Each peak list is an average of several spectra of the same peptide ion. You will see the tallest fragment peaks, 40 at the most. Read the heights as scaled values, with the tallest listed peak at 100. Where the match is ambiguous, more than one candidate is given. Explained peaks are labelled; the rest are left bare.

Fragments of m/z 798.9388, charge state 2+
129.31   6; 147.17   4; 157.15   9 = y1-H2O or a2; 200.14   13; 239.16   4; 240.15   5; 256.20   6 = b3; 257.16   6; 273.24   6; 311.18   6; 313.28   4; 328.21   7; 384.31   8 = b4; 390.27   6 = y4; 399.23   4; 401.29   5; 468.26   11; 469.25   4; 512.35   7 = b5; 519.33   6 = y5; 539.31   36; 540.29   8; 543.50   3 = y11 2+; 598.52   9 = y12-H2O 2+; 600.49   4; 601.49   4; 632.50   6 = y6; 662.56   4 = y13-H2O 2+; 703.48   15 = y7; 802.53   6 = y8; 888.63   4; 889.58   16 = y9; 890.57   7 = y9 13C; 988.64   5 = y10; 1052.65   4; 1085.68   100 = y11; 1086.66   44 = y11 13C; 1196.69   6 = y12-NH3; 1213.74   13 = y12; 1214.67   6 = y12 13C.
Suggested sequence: ALAQQPVSVAIEASGR
Probability correct: 0.99
Chemical formula: C68H117N21O23 | Calculated mass: 1595.8631 Da | Bond coverage: 10 of 15

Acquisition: The sample was sourced from Zea mays. The method of fragmentation was HCD. Fragment masses are of low resolution, good to about 0.5 m/z.